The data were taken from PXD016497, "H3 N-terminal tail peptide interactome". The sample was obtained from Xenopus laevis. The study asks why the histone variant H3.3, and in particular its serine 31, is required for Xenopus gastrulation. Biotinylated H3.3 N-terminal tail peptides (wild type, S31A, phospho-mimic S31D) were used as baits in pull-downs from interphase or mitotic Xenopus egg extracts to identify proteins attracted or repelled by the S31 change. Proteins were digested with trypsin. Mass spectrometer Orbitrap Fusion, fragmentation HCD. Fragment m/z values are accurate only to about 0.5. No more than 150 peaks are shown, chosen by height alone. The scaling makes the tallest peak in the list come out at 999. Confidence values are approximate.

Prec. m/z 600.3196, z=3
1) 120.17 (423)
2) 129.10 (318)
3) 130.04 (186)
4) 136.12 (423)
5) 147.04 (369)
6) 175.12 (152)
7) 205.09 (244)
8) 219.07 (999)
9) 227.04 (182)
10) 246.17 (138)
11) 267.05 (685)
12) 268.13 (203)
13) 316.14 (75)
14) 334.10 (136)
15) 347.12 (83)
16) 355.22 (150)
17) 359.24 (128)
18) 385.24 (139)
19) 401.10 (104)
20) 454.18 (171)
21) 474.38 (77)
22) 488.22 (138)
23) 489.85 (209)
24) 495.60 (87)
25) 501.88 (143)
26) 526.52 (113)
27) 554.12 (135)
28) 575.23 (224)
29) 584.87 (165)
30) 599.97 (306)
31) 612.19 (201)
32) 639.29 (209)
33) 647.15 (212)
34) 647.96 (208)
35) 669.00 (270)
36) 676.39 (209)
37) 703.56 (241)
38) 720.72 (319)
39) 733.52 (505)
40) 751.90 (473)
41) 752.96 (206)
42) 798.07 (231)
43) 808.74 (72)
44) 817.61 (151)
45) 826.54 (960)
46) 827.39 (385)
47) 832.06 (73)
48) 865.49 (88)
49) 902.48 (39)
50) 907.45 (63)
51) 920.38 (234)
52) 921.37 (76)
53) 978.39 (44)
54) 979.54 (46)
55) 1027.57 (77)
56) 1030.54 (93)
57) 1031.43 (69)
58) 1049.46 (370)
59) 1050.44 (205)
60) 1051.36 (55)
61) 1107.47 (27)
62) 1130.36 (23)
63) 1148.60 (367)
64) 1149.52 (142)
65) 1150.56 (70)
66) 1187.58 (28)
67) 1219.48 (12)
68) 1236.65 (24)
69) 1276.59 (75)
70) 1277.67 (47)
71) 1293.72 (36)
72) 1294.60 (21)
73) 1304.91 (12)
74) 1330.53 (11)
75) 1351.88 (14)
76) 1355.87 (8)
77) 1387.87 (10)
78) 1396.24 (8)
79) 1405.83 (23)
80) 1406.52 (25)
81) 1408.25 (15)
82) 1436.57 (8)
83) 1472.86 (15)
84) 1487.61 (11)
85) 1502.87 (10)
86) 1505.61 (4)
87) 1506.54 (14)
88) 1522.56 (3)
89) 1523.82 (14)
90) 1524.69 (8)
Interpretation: FGEEIGRLQHASDLVK
Match probability: 99%
Formula: C79H127N23O25 | Error: -0.2 ppm | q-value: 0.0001 | Observed mass: 1797.937 Da
Matched peaks: 120.17: imm F, 129.10: y1-H2O, 147.04: y1, 205.09: b2, 246.17: y2, 316.14: b3-H2O, 334.10: b3, 359.24: y3, 385.24: y7^2+, 474.38: y4, 612.19: y11^2+, 669.00: y12^2+, 720.72: b13^2+, 733.52: y13^2+, 798.07: y14^2+, 817.61: y15-H2O^2+, 826.54: y15^2+, 902.48: b8, 1030.54: b9, 1031.43: b9 13C